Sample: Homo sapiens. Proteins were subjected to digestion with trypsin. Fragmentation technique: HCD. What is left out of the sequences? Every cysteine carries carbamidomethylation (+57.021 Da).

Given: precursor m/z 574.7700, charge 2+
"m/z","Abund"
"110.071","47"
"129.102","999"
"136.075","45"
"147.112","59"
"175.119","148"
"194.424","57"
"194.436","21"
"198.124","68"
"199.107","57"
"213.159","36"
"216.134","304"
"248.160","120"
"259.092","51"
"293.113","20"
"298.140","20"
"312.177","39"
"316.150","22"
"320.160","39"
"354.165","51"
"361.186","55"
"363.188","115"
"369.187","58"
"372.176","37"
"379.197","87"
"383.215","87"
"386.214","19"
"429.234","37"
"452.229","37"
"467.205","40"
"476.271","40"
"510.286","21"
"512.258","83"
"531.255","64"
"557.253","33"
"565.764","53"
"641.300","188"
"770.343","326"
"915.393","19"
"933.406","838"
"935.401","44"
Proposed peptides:
1. SKYEEEAHR - very high
Mods: none; Molecular formula: C48H73N15O18; Bonds covered: 8 of 8; Protein: Keratin, type II cytoskeletal 78 (KRT78, Q8N1N4); Observed mass: 1147.525 Da; Residues whose order the peaks leave open: none
Assigned peaks: H immonium (110.071), Y immonium (136.075), y1 (175.119), b2-H2O (198.124), b2-NH3 (199.107), b2 (216.134), internal EE (259.092), internal YE (293.113), y2 (312.177), b3-H2O (361.186), b3 (379.197), y3 (383.215), y7^2 (467.205), y4 (512.258), y8^2 (531.255), parent-H2O^2 (565.764), y5 (641.300), y6 (770.343), y7-H2O (915.393), y7 (933.406)